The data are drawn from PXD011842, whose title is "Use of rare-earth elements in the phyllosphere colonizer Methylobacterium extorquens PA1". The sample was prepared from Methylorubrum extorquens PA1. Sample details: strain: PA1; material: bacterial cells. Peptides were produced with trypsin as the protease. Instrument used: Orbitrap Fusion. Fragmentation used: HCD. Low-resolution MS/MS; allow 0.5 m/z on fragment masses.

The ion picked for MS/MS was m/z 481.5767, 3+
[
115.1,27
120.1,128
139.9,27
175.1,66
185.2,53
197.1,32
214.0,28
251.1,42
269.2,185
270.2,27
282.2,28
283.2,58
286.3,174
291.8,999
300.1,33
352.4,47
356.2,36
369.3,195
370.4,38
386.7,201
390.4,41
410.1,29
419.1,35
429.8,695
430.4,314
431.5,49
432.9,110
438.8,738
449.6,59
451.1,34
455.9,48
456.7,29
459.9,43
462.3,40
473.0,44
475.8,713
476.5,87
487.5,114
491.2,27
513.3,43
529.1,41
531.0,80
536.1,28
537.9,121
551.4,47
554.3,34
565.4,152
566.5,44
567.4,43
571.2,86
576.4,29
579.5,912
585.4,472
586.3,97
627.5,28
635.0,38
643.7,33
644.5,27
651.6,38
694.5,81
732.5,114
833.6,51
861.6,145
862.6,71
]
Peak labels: [(175.1, "y1"), (369.3, "y3"), (291.8, "y5^2"), (429.8, "y7^2"), (487.5, "y8^2"), (531.0, "y9^2"), (579.5, "y10^2"), (386.7, "y10^3"), (438.8, "y11^3"), (286.3, "b2"), (585.4, "b5"), (732.5, "b6"), (861.6, "b7"), (459.9, "b8^2"), (537.9, "b9^2"), (635.0, "b11^2"), (565.4, "y5-NH3"), (694.5, "y6-NH3"), (269.2, "b2-NH3"), (475.8, "prec-H2O^3"), (120.1, "immonium F"), (370.4, "y3 iso1"), (566.5, "y5-NH3 iso1"), (862.6, "b7 iso1")]
Putative peptide: ERPSDFEGRPPR, probability 0.99
Chemical formula: C61H95N21O20
Theoretical neutral mass: 1441.7062 Da
Mass error: +1.4 ppm
Matched intensity: 76%
Backbone bonds with an ion: 10 of 11
Source protein: Pseudouridine synthase (KEC54_21785, A0AAX3WC06)
Protein positions: 500-511
Protein's organism: Methylorubrum extorquens